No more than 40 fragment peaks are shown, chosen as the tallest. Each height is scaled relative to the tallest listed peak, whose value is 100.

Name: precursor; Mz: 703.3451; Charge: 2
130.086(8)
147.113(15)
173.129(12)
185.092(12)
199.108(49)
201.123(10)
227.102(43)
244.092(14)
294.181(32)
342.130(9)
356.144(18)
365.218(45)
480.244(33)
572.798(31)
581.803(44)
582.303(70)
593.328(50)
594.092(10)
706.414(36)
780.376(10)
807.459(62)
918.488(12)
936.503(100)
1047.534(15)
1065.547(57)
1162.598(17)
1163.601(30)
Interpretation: GADPEETILN[Deamidated]AFK (confidence 0.99)
Mods: deamidation on N10 | Elemental formula: C62H96N14O23 | Theoretical neutral mass: 1404.6773 Da | Precursor error: -1.2 ppm | Matched intensity: 82% | Bonds covered: 10 of 12 | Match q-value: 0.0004 | Taxon: Mus musculus | Order taken from the database: G1-D3
Fragment matches:
130.086(8) [y1-NH3]
147.113(15) [y1]
173.129(12) [?]
185.092(12) [?]
199.108(49) [int(PE-CO)]
201.123(10) [?]
227.102(43) [int(PE)]
244.092(14) [b3]
294.181(32) [y2]
342.130(9) [int(DPE)]
356.144(18) [int(PEE)]
365.218(45) [y3]
480.244(33) [y4]
572.798(31) [y10-H2O^2]
581.803(44) [y10^2]
582.303(70) [?]
593.328(50) [y5]
594.092(10) [?]
706.414(36) [y6]
780.376(10) [?]
807.459(62) [y7]
918.488(12) [y8-H2O]
936.503(100) [y8]
1047.534(15) [y9-H2O]
1065.547(57) [y9]
1162.598(17) [y10]
1163.601(30) [?]

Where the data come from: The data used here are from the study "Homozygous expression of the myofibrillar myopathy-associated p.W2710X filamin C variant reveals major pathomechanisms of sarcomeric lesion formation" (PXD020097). organism=Mus musculus. Recorded for this sample: material: soleus muscle fiber sarcoplasm, laser-microdissected; extract: tryptic digest. The protease here was trypsin. These spectra were measured on Q Exactive.